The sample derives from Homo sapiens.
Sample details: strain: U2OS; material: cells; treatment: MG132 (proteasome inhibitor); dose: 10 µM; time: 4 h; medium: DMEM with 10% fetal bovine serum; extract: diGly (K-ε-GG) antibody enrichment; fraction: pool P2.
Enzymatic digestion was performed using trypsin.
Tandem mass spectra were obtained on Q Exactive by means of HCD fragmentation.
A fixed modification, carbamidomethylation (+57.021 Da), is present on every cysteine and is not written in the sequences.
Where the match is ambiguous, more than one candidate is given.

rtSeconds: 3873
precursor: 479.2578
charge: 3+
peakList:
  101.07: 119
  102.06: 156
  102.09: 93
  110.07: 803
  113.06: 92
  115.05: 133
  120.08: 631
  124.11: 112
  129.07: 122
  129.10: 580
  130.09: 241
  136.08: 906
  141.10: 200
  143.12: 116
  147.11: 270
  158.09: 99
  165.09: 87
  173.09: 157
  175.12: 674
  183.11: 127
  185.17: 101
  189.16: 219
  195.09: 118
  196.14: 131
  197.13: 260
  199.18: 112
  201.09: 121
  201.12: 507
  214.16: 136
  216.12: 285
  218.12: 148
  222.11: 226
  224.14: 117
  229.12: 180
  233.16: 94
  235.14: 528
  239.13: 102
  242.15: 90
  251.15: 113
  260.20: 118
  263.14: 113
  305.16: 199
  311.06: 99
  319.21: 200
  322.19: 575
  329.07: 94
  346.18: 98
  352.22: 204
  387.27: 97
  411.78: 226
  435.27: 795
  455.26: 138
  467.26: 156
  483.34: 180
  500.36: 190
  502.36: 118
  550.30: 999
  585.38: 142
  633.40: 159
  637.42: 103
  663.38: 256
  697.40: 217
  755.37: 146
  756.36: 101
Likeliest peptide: QLK[+114.0429]SSDLDLFR
Estimated probability: 0.99
Modifications: a diglycine remnant of ubiquitin on K3; Precursor error: +3.4 ppm; From protein: DnaJ homolog subfamily C member 14 (DNAJC14, Q6Y2X3); Residues: 278-288; Species: Homo sapiens; Precursor neutral mass: 1434.752 Da
Peak labels:
175.12  y1
322.19  y2
435.27  y3
550.30  y4
663.38  y5
242.15  b2
158.09  y1-NH3
305.16  y2-NH3
224.14  b2-H2O
467.26  b3-NH3
755.37  b6-H2O
101.07  a1
214.16  a2
120.08  imm F